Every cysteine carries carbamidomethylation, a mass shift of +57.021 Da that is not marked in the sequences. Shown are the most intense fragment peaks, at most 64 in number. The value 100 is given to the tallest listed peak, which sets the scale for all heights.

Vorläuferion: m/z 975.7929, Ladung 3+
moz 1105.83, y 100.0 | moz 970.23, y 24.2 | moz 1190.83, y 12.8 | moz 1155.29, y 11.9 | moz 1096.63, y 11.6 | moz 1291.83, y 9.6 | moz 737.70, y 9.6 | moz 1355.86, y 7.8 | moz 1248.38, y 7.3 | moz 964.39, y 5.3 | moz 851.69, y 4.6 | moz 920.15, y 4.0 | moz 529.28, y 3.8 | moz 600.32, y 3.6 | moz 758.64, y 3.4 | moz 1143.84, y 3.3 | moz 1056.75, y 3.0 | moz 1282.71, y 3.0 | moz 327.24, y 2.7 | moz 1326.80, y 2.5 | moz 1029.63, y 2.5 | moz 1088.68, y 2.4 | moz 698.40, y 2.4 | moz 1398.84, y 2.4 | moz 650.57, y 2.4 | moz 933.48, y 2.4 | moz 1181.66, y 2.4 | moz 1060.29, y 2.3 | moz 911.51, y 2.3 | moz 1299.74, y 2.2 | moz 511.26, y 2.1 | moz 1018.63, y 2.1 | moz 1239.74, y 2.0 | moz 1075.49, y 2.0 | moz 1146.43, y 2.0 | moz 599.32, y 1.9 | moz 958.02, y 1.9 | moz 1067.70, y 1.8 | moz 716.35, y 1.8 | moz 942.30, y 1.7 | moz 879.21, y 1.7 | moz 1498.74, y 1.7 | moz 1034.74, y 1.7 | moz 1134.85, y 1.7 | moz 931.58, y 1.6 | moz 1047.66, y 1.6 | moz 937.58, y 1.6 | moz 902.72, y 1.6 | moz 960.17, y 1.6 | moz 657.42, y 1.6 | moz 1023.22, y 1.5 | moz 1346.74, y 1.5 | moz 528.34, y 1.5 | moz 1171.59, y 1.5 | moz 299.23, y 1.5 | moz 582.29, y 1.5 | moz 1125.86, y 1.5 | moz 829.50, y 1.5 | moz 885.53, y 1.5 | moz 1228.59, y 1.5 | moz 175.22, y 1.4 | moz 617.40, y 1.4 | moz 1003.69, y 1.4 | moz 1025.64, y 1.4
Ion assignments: 1029.63 = y10+, 1299.74 = y13+, 650.57 = y13++, 758.64 = y15++, 851.69 = y16++, 920.15 = y17++, 1105.83 = y20++, 737.70 = y20+++, 1155.29 = y21++, 1190.83 = y22++, 1248.38 = y23++, 1291.83 = y24++, 1355.86 = y26++, 1326.80 = b26++, 1096.63 = y20-H2O++, 1181.66 = y22-H2O++, 529.28 = b6-NH3+, 600.32 = b7-NH3+, 698.40 = b8-H2O+, 970.23 = prec-H2O+++
Possible identities:
  QSGASDAVPCNHWSEGGRGSVELAQAVR (confidence 99%)
Monoisotopic mass: 2924.3584 Da
Precursor error: -0.5 ppm
Matched intensity: 73%
Source protein: formate--tetrahydrofolate ligase (MTHFD1L, A0ABM5G166)
Residues the ladder does not order: Q1-S2, G3-A4, P9-N11, S14-E15, G16-R18, G19-A26, V27-R28

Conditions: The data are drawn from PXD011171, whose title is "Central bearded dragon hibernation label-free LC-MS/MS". The origin of the sample is Pogona vitticeps. The study profiles transcriptome and proteome changes across the hibernation season in a reptile, the central bearded dragon. Brain, heart and skeletal muscle were taken from three male animals per time point; proteomics compared late hibernation with 2 months post-arousal using label-free quantification. Protein cleavage by trypsin. The instrument used was Orbitrap Fusion Lumos. Expect fragment mass errors of up to 0.5 m/z.